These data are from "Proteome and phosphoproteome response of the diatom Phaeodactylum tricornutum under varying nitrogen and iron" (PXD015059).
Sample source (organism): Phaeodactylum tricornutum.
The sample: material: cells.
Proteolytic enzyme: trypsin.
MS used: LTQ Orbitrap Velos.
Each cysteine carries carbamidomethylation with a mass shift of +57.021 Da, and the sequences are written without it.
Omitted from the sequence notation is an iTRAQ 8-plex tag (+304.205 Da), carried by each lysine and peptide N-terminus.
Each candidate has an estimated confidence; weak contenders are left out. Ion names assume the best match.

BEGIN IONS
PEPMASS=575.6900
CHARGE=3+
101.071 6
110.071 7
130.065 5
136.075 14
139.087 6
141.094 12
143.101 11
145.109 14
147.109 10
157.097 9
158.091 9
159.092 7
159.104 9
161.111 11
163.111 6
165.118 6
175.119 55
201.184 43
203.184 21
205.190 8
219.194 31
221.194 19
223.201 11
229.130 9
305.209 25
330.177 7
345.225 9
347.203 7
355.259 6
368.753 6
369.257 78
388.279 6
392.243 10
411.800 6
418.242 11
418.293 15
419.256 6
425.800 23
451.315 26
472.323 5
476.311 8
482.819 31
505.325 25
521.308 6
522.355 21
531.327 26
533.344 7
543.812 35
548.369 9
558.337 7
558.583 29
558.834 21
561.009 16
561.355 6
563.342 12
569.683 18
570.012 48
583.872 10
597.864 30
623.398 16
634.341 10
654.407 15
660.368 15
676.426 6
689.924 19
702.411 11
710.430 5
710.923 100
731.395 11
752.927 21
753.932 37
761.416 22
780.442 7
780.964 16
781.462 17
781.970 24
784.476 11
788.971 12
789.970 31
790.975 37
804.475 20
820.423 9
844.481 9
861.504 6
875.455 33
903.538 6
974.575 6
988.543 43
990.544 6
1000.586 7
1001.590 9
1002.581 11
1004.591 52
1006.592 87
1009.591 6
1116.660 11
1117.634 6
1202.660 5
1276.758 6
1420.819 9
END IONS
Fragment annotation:
m/z 175.119: y1 +R
m/z 347.203: y3 +TA
m/z 418.242: y4 +A
m/z 531.327: y5 +L
m/z 660.368: y6 +E
m/z 761.416: y7 +T
m/z 875.455: y8 +N
m/z 988.543: y9 +L
m/z 369.257: b1(2+) +K
m/z 425.800: b2(2+) +L
m/z 482.819: b3(2+) +N
m/z 533.344: b4(2+) +T
m/z 597.864: b5(2+) +E
m/z 654.407: b6(2+) +L
m/z 689.924: b7(2+) +A
m/z 158.091: y1-NH3
m/z 229.130: y2-NH3
m/z 330.177: y3-NH3
m/z 569.683: precursor-H2O(3+)
m/z 570.012: precursor-NH3(3+)
m/z 305.209: intact tag
Rank 1: KLNTELATAR [confident]
Intensity explained: 30%
Cleavages seen: 8 of 9
Residues the ladder does not order: T8-A9